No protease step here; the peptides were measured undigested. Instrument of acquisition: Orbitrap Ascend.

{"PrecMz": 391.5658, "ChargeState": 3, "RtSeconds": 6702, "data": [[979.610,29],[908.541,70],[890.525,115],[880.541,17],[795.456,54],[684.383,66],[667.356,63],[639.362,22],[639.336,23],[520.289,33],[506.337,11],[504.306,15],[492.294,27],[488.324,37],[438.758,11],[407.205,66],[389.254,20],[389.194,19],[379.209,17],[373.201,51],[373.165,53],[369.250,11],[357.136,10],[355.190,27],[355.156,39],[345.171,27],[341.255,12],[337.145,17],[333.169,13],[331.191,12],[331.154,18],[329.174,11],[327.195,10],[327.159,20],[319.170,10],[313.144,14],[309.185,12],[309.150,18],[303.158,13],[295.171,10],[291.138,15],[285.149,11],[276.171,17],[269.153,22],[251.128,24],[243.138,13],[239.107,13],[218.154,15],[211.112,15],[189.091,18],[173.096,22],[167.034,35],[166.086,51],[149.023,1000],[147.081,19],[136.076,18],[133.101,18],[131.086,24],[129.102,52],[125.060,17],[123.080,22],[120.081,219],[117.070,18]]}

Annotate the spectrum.
- y1 +F, 166.086
- y4 +KLV, 506.337
- b3 +RYS, 407.205
- b4 +L, 520.289
- b5 +F, 667.356
- b6 +K, 795.456
- b7 +L, 908.541
- b8++ +V, 504.306
- y4-H2O, 488.324
- b3-H2O, 389.194
- b7-H2O, 890.525
- a3, 379.209
- a4, 492.294
- a5, 639.362
- a7, 880.541
- int. KLV, 341.255
- int. LFK, 389.254
- immonium F, 120.081
- immonium Y, 136.076

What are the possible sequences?
RYSLFKLVF
Confidence in the match: 0.99

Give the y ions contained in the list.
y1 and y4.

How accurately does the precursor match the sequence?
Calculation gives m/z 391.5657, hence an error of +0.2 ppm.

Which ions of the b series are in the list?
b3, b4, b5, b6, b7 and b8.